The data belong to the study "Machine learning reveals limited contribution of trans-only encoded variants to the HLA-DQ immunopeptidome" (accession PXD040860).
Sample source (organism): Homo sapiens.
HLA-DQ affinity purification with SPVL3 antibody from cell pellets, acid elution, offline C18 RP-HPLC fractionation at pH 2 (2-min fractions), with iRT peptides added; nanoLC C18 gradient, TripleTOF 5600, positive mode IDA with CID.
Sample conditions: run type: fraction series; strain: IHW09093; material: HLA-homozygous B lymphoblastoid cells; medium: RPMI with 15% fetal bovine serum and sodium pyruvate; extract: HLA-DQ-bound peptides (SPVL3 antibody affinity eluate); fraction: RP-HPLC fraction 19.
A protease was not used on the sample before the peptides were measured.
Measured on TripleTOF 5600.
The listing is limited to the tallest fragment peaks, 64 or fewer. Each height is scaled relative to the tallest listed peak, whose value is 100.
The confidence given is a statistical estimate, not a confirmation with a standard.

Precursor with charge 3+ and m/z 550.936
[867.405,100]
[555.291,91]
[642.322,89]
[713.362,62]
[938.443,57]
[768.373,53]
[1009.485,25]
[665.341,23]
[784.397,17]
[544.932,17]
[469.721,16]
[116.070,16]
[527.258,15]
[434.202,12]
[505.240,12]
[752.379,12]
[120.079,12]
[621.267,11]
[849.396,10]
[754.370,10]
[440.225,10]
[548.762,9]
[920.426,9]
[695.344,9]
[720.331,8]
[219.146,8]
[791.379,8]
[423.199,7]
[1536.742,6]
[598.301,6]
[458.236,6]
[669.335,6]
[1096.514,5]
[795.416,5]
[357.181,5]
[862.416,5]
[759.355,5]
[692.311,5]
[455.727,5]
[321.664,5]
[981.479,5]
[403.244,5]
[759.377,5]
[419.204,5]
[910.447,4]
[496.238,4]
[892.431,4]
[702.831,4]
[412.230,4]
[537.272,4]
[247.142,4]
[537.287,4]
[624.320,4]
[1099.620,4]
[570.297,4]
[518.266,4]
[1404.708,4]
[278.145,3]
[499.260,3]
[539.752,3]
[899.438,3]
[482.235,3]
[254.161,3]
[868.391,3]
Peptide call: FVRFDSDAASPRGEP, probability 0.99
Modifications: none; Share of listed intensity explained: 85%; Cleavages seen: 10 of 14; Source protein: HLA class I histocompatibility antigen, C alpha chain (HLA-C, P10321); Protein positions: 57-71; Organism: Homo sapiens; Order taken from the database: F1-V2, F4-D5, R12-E14
Annotated peaks: 116.070 y1; 120.079 immonium F; 219.146 a2; 247.142 b2; 254.161 int(PR); 278.145 y5^2+; 321.664 y6^2+; 357.181 y7^2+; 403.244 b3; 412.230 int(ASPR); 419.204 int(RFD); 434.202 b7^2+; 440.225 y4-18; 458.236 y4; 469.721 b8^2+; 496.238 b9-18^2+; 505.240 b9^2+; 518.266 int(VRFD); 537.272 y5-18; 539.752 b10-18^2+; 544.932 parent-18^3+; 548.762 b10^2+; 555.291 y5; 624.320 y6-18; 642.322 y6; 665.341 b5; 695.344 y7-18; 702.831 y13^2+; 713.362 y7; 752.379 b6; 759.355 b14-18^2+; 768.373 b14^2+; 784.397 y8; 849.396 b7-18; 867.405 b7; 899.438 y9; 910.447 a8; 920.426 b8-18; 938.443 b8; 981.479 a9; 1009.485 b9; 1096.514 b10